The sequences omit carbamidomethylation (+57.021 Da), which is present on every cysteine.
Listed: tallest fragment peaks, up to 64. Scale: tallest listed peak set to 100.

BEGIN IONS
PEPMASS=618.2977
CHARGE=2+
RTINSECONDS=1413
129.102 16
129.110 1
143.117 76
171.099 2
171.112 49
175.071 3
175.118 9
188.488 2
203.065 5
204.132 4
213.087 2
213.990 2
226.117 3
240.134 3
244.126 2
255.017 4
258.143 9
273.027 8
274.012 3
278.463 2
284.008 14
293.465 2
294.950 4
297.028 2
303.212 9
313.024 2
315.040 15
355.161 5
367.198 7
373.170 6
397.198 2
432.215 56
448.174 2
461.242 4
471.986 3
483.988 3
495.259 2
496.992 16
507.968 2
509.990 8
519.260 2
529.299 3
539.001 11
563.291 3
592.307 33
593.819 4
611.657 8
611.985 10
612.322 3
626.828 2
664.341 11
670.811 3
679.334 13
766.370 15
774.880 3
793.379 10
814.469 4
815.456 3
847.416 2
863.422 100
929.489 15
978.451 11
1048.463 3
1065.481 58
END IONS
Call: AVSDPSSPQYGK
Reliability: very high, 99%
Modifications: none; Explained intensity: 68%; Bond coverage: 9 of 11; Protein match: Tripeptidyl-peptidase 1 (TPP1, O14773); Position in protein: 67-78; Observed mass: 1234.581 Da; Stretches of unproven order: A1-V2, G11-K12
Labelled peaks:
129.102,y_1-H2O
143.117,a_2
171.112,b_2
175.071,SS internal
203.065,SD internal
204.132,y_2
213.087,DP internal
226.117,PQ internal
240.134,b_3-H2O
258.143,b_3
355.161,b_4-H2O
367.198,y_3
373.170,b_4
432.215,y_8^2+
495.259,y_4
592.307,y_5
679.334,y_6
766.370,y_7
863.422,y_8
978.451,y_9
1048.463,y_10-NH3
1065.481,y_10

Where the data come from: The sample derives from Homo sapiens. Fragmentation was carried out by HCD.